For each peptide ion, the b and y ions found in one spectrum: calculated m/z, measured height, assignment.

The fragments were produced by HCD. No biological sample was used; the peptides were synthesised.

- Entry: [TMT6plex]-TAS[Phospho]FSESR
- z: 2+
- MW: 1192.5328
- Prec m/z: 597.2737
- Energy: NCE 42
M/Z, rel. int., annotation
175.119, 440, y1
262.151, 1000, y2
331.218, 220, b1
391.194, 40, y3
402.255, 150, b2
478.226, 60, y4
625.294, 100, y5
END

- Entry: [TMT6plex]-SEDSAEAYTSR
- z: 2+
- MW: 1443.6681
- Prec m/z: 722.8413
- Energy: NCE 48
M/Z, rel. int., annotation
175.119, 830, y1
262.151, 260, y2
317.202, 280, b1
363.199, 140, y3
446.245, 270, b2
526.262, 130, y4
561.272, 990, b3
597.299, 380, y5
648.304, 640, b4
719.341, 730, b5
726.342, 60, y6
797.379, 60, y7
848.383, 1000, b6
884.411, 390, y8
919.421, 300, b7
999.438, 70, y9
END

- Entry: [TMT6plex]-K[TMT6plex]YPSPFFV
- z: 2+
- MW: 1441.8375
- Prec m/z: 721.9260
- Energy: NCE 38
M/Z, rel. int., annotation
118.086, 10, y1
265.155, 240, y2
412.223, 20, y3
467.792, 970, b4²⁺
509.276, 130, y4
516.318, 150, b5²⁺
587.428, 350, b1
589.852, 1000, b6²⁺
663.387, 240, b7²⁺
693.361, 40, y6
750.491, 240, b2
847.544, 20, b3
856.424, 40, y7
934.576, 160, b4
1178.697, 50, b6
END

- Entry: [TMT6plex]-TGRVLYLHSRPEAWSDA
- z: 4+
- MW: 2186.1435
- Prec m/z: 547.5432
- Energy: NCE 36
M/Z, rel. int., annotation
205.082, 320, y2
272.674, 60, b3²⁺
292.114, 50, y3
378.750, 30, b5²⁺
390.571, 10, b8³⁺
460.282, 80, b6²⁺
471.616, 70, b10³⁺
503.967, 30, b11³⁺
516.824, 140, b7²⁺
544.340, 50, b3
546.981, 770, b12³⁺
570.660, 620, b13³⁺
585.353, 90, b8²⁺
628.869, 30, b9²⁺
632.686, 450, b14³⁺
661.697, 290, b15³⁺
700.039, 1000, b16³⁺
706.920, 40, b10²⁺
819.968, 70, b12²⁺
855.486, 80, b13²⁺
END